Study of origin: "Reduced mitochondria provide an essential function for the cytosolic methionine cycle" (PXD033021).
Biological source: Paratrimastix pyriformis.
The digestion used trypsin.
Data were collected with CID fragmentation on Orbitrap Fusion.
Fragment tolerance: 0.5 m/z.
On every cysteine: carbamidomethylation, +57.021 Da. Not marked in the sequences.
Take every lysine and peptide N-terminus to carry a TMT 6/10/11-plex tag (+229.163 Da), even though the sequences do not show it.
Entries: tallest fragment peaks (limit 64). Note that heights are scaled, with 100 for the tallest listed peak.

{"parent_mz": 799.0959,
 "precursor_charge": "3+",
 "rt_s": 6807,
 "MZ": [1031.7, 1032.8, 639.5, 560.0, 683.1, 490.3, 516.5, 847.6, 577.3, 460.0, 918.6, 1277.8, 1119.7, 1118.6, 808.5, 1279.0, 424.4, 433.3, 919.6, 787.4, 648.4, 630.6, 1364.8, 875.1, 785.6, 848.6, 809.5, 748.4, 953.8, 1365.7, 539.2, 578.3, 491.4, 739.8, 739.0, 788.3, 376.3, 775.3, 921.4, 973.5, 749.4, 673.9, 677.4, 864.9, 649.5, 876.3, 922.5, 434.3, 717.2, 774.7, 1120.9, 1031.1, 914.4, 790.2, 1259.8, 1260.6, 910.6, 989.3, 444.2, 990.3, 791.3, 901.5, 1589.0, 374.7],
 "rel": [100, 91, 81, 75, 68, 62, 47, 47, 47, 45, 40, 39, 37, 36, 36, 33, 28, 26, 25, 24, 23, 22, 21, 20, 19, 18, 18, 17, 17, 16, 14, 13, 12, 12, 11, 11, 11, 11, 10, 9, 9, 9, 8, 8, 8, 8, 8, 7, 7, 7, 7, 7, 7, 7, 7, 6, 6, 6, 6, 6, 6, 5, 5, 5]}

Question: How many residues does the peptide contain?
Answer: 20 residues.

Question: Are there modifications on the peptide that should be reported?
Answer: None to report.

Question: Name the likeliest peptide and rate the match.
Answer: GYINAVAISPDGSLCASGGK
Assignment confidence: confident
Next best: -

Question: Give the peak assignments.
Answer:
y1 376.3
y2 433.3
y3 490.3
y4 577.3
y5 648.4
y6 808.5
y7 921.4
y11 1277.8
y11++ 639.5
y12 1364.8
y12++ 683.1
y13++ 739.8
y14++ 775.3
y18++ 973.5
b4 677.4
b5 748.4
b5++ 374.7
b6 847.6
b6++ 424.4
b7 918.6
b7++ 460.0
b8 1031.7
b8++ 516.5
b9 1118.6
b9++ 560.0
b17++ 953.8
y12-H2O++ 673.9
b14-H2O++ 785.6
y2 M+1 434.3
y3 M+1 491.4
y4 M+1 578.3
y5 M+1 649.5
b5 M+1 749.4
y6 M+1 809.5
b6 M+1 848.6
b7 M+1 919.6
y12 M+1 1365.7

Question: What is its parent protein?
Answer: Guanine nucleotide-binding protein (PAPYR_234, A0ABQ8UVT2), residues 197 to 216.

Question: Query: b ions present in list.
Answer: b4, b5, b6, b7, b8, b9 and b17.